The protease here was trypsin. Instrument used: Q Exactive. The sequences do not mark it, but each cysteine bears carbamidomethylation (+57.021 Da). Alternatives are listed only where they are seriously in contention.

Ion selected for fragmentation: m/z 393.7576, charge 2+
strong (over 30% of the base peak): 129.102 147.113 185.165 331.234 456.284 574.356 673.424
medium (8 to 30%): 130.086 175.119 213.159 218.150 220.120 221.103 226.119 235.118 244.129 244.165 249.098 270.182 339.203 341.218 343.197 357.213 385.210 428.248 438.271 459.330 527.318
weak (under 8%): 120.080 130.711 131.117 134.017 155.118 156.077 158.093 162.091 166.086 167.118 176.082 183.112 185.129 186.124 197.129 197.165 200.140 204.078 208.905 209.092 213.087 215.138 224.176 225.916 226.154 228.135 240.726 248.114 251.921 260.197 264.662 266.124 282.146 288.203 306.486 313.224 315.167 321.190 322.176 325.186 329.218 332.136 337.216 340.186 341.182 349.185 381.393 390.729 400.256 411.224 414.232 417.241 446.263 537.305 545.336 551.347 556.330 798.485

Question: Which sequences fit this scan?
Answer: IVDKLAK
Assignment confidence: high, 90%
Lower-ranked matches: none

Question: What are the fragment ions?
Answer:
| m/z | ion |
|---|---|
| 147.113 | y1 |
| 218.150 | y2 |
| 331.234 | y3 |
| 459.330 | y4 |
| 574.356 | y5 |
| 673.424 | y6 |
| 337.216 | y6++ |
| 213.159 | b2 |
| 456.284 | b4 |
| 129.102 | y1-H2O |
| 130.086 | y1-NH3 |
| 200.140 | y2-H2O |
| 313.224 | y3-H2O |
| 438.271 | b4-H2O |
| 185.165 | a2 |
| 185.129 | internal LA |
| 244.129 | internal DK |
| 343.197 | internal VDK |
| 357.213 | internal DKL |
| 428.248 | internal DKLA |

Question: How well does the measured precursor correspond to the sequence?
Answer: From the calculated m/z, 393.7578, an error of -0.6 ppm follows.

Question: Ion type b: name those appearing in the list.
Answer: b2 and b4.

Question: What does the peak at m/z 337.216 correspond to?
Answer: m/z 337.216 = y6++; the last 6 residues (VDKLAK), charge 2+.

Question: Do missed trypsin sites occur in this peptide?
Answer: missed=1; after K4.